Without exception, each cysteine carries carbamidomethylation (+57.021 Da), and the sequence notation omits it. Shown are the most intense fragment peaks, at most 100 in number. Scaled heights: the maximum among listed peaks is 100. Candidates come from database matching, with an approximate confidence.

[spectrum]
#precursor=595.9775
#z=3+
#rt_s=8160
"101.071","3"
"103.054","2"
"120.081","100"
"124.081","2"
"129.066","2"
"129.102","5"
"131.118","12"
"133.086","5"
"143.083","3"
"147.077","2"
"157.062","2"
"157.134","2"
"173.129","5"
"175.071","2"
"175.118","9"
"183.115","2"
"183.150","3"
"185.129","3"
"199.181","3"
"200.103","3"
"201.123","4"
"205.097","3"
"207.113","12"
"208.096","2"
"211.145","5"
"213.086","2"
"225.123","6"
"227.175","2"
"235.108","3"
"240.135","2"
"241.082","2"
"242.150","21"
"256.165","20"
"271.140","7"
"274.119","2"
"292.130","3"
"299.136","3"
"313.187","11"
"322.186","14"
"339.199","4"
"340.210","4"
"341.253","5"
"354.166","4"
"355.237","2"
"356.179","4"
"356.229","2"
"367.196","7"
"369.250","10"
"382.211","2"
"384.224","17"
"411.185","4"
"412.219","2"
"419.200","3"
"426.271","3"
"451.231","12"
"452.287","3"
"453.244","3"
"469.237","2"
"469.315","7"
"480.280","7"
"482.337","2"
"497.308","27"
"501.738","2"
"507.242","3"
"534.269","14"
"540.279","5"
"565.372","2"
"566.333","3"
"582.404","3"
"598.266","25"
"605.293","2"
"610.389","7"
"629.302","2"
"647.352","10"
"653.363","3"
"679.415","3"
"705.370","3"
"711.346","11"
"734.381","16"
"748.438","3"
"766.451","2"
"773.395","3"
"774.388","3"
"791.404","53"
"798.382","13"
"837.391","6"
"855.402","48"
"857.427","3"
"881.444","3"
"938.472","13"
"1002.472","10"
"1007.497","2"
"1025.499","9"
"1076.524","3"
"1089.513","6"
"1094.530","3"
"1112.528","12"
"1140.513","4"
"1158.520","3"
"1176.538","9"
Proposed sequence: LQAALISSFGSLM(+15.99)EFR
Probability correct: 99%
PTMs: oxidation on M13; Theoretical neutral mass: 1784.9131 Da; Intensity explained: 80%; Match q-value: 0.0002; Observed mass: 1784.911 Da
Annotation: {"175.118": "y1", "322.186": "y2", "451.231": "y3", "598.266": "y4", "711.346": "y5", "356.179": "y5 2+", "798.382": "y6", "855.402": "y7", "1002.472": "y8", "501.738": "y8 2+", "1089.513": "y9", "1176.538": "y10", "242.150": "b2", "313.187": "b3", "384.224": "b4", "497.308": "b5", "610.389": "b6", "534.269": "y4-CH4SO", "647.352": "y5-CH4SO", "734.381": "y6-CH4SO", "791.404": "y7-CH4SO", "837.391": "y7-H2O", "419.200": "y7-H2O 2+", "938.472": "y8-CH4SO", "1025.499": "y9-CH4SO", "1158.520": "y10-H2O", "225.123": "b2-NH3", "367.196": "b4-NH3", "480.280": "b5-NH3", "679.415": "b7-H2O", "766.451": "b8-H2O", "356.229": "a4", "469.315": "a5", "143.083": "int AA", "147.077": "int SS-CO", "157.062": "int SS-H2O", "157.134": "int AL-CO", "173.129": "int IS-CO", "175.071": "int SS", "185.129": "int AL", "199.181": "int LI-CO", "200.103": "int QA", "201.123": "int IS", "205.097": "int FG", "207.113": "int SF-CO", "227.175": "int LI", "235.108": "int SF", "256.165": "int AAL", "271.140": "int QAA", "274.119": "int SFG-H2O", "292.130": "int SFG", "369.250": "int AALI", "101.071": "Q immonium", "120.081": "F immonium"}

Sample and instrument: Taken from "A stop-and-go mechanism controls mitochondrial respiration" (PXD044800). In terms of species, the sample is from Saccharomyces cerevisiae. Mitochondria solubilised in digitonin for blue-native PAGE slices, or in Laemmli buffer for SDS-PAGE sections; in-gel tryptic digestion; nano-LC C18 reversed phase; Orbitrap Exploris 480, positive mode, data-dependent HCD MS/MS, label-free. Cleaved with trypsin. Spectra from Orbitrap Exploris 480.